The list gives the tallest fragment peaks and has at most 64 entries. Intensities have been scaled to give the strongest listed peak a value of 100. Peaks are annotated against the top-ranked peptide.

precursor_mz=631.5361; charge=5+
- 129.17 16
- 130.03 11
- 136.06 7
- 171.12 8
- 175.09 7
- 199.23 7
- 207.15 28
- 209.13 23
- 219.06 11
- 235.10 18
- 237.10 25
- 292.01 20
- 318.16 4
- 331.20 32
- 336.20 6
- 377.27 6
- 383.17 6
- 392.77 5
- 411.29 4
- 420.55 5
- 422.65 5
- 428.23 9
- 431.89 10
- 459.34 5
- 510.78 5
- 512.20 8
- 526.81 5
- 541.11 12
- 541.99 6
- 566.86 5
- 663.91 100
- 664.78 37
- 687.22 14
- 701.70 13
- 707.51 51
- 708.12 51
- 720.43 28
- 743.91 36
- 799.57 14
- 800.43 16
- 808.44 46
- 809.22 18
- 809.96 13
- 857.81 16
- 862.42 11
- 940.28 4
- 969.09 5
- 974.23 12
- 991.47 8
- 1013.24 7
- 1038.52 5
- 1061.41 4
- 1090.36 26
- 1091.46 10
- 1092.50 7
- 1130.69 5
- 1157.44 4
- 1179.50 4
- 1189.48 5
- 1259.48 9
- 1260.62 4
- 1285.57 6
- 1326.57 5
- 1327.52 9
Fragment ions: [(331.20, "y3 +PSK"), (459.34, "y4 +K"), (1259.48, "y12"), (687.22, "y13^2+ +L"), (743.91, "y14^2+ +N"), (808.44, "y15^2+ +E"), (857.81, "y16^2+ +V"), (1130.69, "y21^2+"), (940.28, "y26^3+"), (237.10, "b2 +HV"), (336.20, "b3 +V"), (541.11, "b10^2+"), (1326.57, "b12 +MD"), (663.91, "b12^2+"), (720.43, "b13^2+ +I"), (974.23, "b27^3+"), (129.17, "y1-H2O"), (800.43, "y8-H2O"), (799.57, "y15-H2O^2+"), (219.06, "b2-H2O"), (318.16, "b3-H2O"), (209.13, "a2"), (512.20, "b9^2+ or a5"), (1260.62, "y12 M+1")]
Candidate: HVVFGRVVEGMDIVENLDRLGSQSGKPSK - 0.99
Mods: none
Precursor mass error: +1.3 ppm
Intensity explained: 49%
Cleavages seen: 13 of 28
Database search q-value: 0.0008
Neutral mass: 3152.644 Da

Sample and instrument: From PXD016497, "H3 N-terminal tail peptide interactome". Organism(s): Xenopus laevis. Experimental condition: material: egg extract; extract: biotinylated H3.3 N-terminal tail peptide pull-down, streptavidin beads. Proteins were cut into peptides with trypsin. MS instrument: Orbitrap Fusion | fragmentation: HCD. The fragment scans are low resolution (about ±0.5 m/z).